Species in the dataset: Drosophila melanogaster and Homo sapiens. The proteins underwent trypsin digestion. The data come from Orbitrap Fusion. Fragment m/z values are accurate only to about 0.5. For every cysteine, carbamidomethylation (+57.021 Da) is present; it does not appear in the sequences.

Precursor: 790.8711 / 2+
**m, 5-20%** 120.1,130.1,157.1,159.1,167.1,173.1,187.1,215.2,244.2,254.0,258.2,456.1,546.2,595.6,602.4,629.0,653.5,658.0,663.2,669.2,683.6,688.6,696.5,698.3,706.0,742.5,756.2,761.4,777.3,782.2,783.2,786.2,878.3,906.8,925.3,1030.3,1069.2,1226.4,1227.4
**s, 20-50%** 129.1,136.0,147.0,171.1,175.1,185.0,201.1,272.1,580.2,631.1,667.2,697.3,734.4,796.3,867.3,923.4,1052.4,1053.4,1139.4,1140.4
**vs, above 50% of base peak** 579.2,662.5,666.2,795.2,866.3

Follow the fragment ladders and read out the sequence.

The precursor's neutral mass is 1579.728 Da, given m/z 790.8711 and charge 2+.

From a start of water plus a proton (19.018), the y ions read from the C-terminal end:
y1 175.1: +156.1 = R
y? 579.2: +404.1 = a gap, left open
y? 666.2: +87.0 = S
y? 795.2: +129.0 = E
y? 866.3: +71.1 = A
y? 1052.4: +186.1 = W
y? 1139.4: +87.0 = S
y? 1226.4: +87.0 = S
Whole peptide (MH+) minus the last y ion: 354.3 = a gap, left open

The b ladder begins at 1.007 (a proton) and is read from the N-terminus:
b2 171.1: +170.1 = a gap that may be A + V, or G + L/I (this step gives no order)
b3 258.2: +87.1 = S
b? 786.2: +528.0 = a gap, left open

Between the cleavages of b 258.2 and y 1226.4, by the precursor mass: 97.1 = P

Together the steps give (170.1 Da)SPSSWAES(404.1 Da)R, with each open stretch written as its mass.

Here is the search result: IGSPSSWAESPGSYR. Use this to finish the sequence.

IG accounts for the 170.1 gap (calc. 170.106).
PGSY accounts for the 404.1 gap (calc. 404.170).
Whole peptide: calculated 1579.727 Da, measured 1579.728.

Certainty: 99%
Peak assignments:
Imm-Y: 136.0
y1-18: 157.1
Imm-W: 159.1
b2: 171.1
y1: 175.1
b3: 258.2
y5: 579.2
y12^2: 662.5
y6: 666.2
y6 isotope: 667.2
y13^2: 706.0
y14^2: 734.4
y7-18: 777.3
b8: 786.2
y7: 795.2
y7 isotope: 796.3
y8: 866.3
y8 isotope: 867.3
y9: 1052.4
y10: 1139.4
y11: 1226.4
y11 isotope: 1227.4